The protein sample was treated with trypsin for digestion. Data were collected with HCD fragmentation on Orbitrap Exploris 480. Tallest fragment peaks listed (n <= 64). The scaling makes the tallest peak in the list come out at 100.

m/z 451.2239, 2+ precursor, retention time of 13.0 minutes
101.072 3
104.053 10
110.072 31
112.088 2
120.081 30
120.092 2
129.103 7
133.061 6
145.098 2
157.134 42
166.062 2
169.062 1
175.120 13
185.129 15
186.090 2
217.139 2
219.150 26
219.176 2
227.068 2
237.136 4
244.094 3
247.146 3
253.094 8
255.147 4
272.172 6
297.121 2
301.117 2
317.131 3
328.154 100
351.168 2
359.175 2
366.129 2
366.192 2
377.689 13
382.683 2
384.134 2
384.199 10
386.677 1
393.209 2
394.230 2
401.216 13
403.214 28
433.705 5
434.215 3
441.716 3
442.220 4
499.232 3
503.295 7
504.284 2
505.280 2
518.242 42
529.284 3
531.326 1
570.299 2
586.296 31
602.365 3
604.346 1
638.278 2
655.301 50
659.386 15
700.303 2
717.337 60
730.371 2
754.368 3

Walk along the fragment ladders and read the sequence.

The precursor at m/z 451.2239 with charge 2+ has a neutral mass of 900.433 Da.

y series, C-terminal end first, starting from the mass of water plus a proton (19.018):
y1 175.120: +156.102 = R
y2 272.172: +97.052 = P
y3 403.214: +131.042 = M
y4 518.242: +115.028 = D
y5 655.301: +137.059 = H
y6 754.368: +99.067 = V
MH+ - last y ion: 147.07 = F

b ladder, read from the N-terminal end, beginning with a proton (1.007):
b2 247.146: +246.139 = a gap that fits F + V (order open)
b4 499.232: +252.086 = a gap that fits D + H (order open)
(MH+ - H2O) less the final b ion: 384.20 = a stretch that the mass alone does not identify

The spectrum is assigned to FVHDMPR, calculated mass 900.428 Da.

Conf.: 0.99
What each peak is: {"104.053": "immonium M", "110.072": "immonium H", "112.088": "immonium R-17", "120.081": "immonium F", "175.120": "y1", "219.150": "a2", "237.136": "int. VH", "247.146": "b2", "253.094": "int. HD", "255.147": "y2-17", "272.172": "y2", "328.154": "y5^2+", "366.192": "b3-18", "377.689": "y6^2+", "384.134": "int. HDM", "403.214": "y3", "442.220": "prec-18^2+", "499.232": "b4", "518.242": "y4", "638.278": "y5-17", "655.301": "y5", "754.368": "y6"}
Likely also present: DQGVSQLR (2+, m/z 451.74): b2 244.094, b3 301.117, y4 503.295, y5 602.365, y6 659.386